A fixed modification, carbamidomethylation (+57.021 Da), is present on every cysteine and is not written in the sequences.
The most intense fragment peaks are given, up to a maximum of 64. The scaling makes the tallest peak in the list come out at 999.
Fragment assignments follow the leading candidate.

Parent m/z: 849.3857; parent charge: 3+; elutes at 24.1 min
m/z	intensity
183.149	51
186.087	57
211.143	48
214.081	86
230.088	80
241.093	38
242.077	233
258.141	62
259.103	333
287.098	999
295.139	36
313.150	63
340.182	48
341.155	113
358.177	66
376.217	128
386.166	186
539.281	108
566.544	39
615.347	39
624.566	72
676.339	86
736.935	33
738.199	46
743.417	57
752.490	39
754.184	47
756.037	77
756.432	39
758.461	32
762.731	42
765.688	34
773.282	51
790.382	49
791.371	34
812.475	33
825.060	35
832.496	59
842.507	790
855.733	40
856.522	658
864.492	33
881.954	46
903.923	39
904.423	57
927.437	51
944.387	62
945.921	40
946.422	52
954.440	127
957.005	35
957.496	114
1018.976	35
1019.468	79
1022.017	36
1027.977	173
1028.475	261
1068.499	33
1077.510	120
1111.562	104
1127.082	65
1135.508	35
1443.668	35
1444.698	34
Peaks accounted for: 376.217 (y3 +TQK) | 539.281 (y4 +Y) | 790.382 (y6 +NH) | 927.437 (y7 +H) | 1111.562 (y9 +AL) | 676.339 (b6) | 258.141 (y2-NH3)
Proposed peptides:
  RGDVFTCSVM(+15.99)HEALHNHYTQK (confidence 0.80)
Measured neutral mass: 2545.135 Da

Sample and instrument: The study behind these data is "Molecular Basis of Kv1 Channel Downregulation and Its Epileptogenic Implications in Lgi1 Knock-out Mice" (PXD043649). The sample comes from Mus musculus. The proteins had been digested by trypsin. The instrument used was Q Exactive.